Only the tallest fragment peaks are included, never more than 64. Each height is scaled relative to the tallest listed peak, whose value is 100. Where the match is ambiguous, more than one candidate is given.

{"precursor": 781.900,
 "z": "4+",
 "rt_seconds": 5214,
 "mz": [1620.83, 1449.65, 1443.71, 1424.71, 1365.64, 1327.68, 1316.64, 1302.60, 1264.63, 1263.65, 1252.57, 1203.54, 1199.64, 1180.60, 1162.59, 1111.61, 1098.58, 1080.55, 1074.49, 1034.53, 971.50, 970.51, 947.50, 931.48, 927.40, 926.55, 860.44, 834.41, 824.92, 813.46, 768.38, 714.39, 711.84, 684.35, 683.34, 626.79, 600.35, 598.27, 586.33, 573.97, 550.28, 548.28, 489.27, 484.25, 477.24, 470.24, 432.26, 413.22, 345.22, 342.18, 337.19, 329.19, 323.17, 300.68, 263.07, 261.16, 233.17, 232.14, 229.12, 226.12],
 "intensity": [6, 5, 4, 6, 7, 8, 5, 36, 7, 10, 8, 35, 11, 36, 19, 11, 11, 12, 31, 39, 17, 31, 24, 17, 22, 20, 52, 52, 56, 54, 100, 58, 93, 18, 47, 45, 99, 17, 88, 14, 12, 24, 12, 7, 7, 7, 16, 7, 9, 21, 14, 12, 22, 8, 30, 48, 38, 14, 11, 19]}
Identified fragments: b16++ = 768.38, y6 = 600.35, b15++ = 711.84, b17++ = 824.92, y8 = 834.41, b18++ = 860.44, b13++ = 626.79, y10 = 1034.53, b25-H2O++ = 1180.60, y9 = 947.50, y11 = 1162.59, b12++ = 598.27, b20++ = 931.48, y4 = 432.26, b18+++ = 573.97, y2 = 232.14, b17+++ = 550.28, b23-H2O++ = 1080.55, DL internal = 229.12, y12-CH4SO = 1199.64, y12 = 1263.65, y3 = 345.22, y6++ = 300.68, b13 = 1252.57, b14 = 1365.64
Interpretation: DSQGHGRDLSAAGIGLLAAATQSLSM(+15.99)PASLGR [99%]
PTMs: oxidation on M26; Calculated mass: 3123.5731 Da; Intensity explained: 50%; Cleavages seen: 16 of 31; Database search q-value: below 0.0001; Measured neutral mass: 3123.571 Da

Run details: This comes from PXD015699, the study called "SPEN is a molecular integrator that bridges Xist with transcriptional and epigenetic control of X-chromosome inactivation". The biological material was derived from Mus musculus. Enzyme: trypsin. The instrument was Q Exactive HF-X, and the fragmentation method was HCD.